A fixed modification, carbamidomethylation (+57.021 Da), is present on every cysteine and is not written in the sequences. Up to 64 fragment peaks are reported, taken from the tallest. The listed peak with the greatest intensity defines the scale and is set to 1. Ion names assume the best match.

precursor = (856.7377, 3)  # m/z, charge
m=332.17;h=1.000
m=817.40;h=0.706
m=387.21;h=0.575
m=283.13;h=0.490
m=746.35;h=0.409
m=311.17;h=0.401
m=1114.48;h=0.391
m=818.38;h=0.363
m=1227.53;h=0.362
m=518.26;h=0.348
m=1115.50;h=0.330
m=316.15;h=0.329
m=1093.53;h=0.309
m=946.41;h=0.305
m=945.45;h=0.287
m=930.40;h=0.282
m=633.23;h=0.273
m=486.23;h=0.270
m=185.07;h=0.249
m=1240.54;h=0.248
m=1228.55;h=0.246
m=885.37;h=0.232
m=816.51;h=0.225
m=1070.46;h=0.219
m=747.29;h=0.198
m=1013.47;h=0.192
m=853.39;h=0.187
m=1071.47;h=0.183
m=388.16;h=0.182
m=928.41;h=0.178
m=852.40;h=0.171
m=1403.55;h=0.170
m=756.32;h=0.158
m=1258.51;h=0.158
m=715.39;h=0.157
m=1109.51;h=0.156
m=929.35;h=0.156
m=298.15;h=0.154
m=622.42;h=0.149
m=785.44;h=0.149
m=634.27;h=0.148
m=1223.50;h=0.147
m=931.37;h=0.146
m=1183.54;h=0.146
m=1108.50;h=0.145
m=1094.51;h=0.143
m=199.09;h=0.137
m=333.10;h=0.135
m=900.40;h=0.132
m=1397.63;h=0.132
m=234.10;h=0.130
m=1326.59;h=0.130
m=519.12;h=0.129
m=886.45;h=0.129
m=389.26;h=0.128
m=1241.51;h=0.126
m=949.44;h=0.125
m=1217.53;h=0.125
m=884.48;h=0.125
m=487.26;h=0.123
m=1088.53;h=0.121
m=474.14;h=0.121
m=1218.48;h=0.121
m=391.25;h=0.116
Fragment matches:
185.07  y1 +R[+10.0083]
332.17  y2 +F
518.26  y4 +AD
633.23  y5 +D
746.35  y6 +L
817.40  y7 +A
945.45  y8 +Q
1108.50  y9 +Y
234.10  b2 +K[+8.0142]P
622.42  b6
785.44  b7 +Y
900.40  b8 +D
1088.53  b10 +TS
1217.53  b11 +E
928.41  y8-NH3
1070.46  b10-H2O
1183.54  b21-H2O^2
519.12  y4 13C
634.27  y5 13C
747.29  y6 13C
818.38  y7 13C
1218.48  b11 13C
ID: K[+8.0142]PALGFYDTSEENYQALDADFR[+10.0083]
Probability: 0.99
Modifications: a heavy SILAC label on K1 and a heavy SILAC label on R22; Calculated mass: 2567.1935 Da; Error: -0.9 ppm; Residues the ladder does not order: K1-P2, A3-F6, T9-S10, E12-N13, A19-D20

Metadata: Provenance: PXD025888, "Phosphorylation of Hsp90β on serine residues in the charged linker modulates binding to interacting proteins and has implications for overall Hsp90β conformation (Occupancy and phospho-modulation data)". Taxon: Homo sapiens. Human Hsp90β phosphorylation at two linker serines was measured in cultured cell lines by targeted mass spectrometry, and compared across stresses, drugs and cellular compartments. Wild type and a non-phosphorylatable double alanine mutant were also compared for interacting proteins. Spectra were acquired on Orbitrap Fusion. Expect fragment mass errors of up to 0.5 m/z.